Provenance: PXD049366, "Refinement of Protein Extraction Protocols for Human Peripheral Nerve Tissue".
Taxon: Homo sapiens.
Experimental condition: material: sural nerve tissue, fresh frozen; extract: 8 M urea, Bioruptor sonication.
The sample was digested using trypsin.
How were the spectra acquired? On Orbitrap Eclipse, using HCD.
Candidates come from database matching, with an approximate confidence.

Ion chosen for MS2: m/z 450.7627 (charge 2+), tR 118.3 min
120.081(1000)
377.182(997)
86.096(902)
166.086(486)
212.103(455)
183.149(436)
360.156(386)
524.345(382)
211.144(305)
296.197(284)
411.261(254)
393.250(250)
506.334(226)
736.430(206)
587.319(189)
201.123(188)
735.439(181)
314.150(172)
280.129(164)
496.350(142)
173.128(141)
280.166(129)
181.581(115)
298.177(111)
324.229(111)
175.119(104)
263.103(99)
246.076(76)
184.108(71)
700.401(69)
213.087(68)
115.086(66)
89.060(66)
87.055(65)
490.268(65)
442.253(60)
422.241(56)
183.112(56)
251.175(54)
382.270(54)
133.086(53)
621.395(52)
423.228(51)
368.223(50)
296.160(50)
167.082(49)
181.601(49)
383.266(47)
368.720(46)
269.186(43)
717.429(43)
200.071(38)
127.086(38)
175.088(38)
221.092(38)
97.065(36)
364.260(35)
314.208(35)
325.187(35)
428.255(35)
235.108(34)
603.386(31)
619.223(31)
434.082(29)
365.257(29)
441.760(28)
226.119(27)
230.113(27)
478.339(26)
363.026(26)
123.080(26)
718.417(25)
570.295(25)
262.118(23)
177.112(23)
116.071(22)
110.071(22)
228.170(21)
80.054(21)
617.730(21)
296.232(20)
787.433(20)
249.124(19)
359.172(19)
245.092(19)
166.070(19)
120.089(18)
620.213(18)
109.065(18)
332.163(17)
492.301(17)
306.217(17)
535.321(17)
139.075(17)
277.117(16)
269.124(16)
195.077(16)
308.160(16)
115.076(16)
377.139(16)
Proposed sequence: ISLPLPNF 0.95
Modified residues: none | Precursor error: -0.9 ppm | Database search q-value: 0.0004 | Order taken from the database: none
Peaks accounted for: L/I immonium 86.096; N immonium 87.055; F immonium 120.081; y1+ 166.086; a2+ 173.128; b2-H2O+ 183.112; internal LP-CO 183.149; internal PN-CO 184.108; b2+ 201.123; internal LP 211.144; internal PN 212.103; y2-H2O+ 262.118; y2-NH3+ 263.103; y2+ 280.129; internal SLP-H2O 280.166; b3-H2O+ 296.197; internal SLP 298.177; b3+ 314.208; internal LPL 324.229; internal LPN 325.187; y3-H2O+ 359.172; y3-NH3+ 360.156; y3+ 377.182; a4+ 383.266; b4-H2O+ 393.250; b4+ 411.261; internal PLPN 422.241; precursor-H2O++ 441.760; precursor-NH3++ 442.253; y4+ 490.268; a5+ 496.350; b5-H2O+ 506.334; b5+ 524.345; y5-NH3+ 570.295; y5+ 587.319; b6-H2O+ 603.386; b6+ 621.395; y6+ 700.401; b7-H2O+ 717.429; b7-NH3+ 718.417; b7+ 735.439; y7+ 787.433